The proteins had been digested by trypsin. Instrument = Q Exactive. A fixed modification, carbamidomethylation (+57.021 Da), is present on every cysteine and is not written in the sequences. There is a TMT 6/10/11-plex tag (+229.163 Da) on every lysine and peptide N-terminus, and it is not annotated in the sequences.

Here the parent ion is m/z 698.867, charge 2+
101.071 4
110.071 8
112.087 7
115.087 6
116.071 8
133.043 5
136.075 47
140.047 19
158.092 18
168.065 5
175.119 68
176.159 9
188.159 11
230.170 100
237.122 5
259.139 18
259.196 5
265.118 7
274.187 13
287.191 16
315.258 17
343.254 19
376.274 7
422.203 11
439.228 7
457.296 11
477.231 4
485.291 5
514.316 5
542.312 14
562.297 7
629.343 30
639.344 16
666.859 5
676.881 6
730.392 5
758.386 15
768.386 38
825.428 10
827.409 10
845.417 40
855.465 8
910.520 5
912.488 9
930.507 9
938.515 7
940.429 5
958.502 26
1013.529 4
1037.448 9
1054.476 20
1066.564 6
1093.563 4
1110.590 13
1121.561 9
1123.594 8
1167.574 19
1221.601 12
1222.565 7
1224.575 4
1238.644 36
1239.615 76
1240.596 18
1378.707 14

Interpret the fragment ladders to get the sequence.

With a charge of 2+, the precursor at m/z 698.867 amounts to 1395.719 Da as a neutral molecule.

In the y series, reading runs from the C-terminus and begins at water plus a proton (19.018):
y1 175.119: +156.101 = R
y3 439.228: +264.109 = perhaps T + Y (order unknown)
y5 639.344: +200.116 = perhaps L/I + S, or T + V (order unknown)
y6 768.386: +129.042 = E
y8 940.429: +172.043 = perhaps D + G (order unknown)
y9 1054.476: +114.047 = N
MH+ minus the last y ion: 342.25 = L/I with the terminal +229.16

In the b series, reading runs from the N-terminus and begins at a proton (1.007):
b1 343.254: +342.247 = L/I with the terminal +229.16
b2 457.296: +114.042 = N
b3 514.316: +57.020 = G
b4 629.343: +115.027 = D
b5 758.386: +129.043 = E
b6 845.417: +87.031 = S
b7 958.502: +113.085 = L/I
b8 1121.561: +163.059 = Y
The last b ion falls 257.16 short of MH+ minus water, which corresponds to perhaps R + T (order unknown)

The complement of y 175.119 lies 101.05 from b 1121.561: T

The match is LNGDESIYTR (calculated mass 1395.720 Da). The mass differences alone cannot distinguish L from I.

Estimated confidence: 0.99
Assignments:
- Imm-R-NH3, 112.087
- Imm-Y, 136.075
- y1-NH3, 158.092
- y1, 175.119
- tag ion, 230.170
- internal YT-CO, 237.122
- y2-NH3, 259.139
- internal YT, 265.118
- a1, 315.258
- b1, 343.254
- y3-NH3, 422.203
- y3, 439.228
- b2, 457.296
- b3, 514.316
- b4, 629.343
- y5, 639.344
- a5, 730.392
- b5, 758.386
- y6, 768.386
- b6-H2O, 827.409
- b6, 845.417
- a7, 930.507
- y8, 940.429
- b7, 958.502
- y9-NH3, 1037.448
- y9, 1054.476
- a8, 1093.563
- b8, 1121.561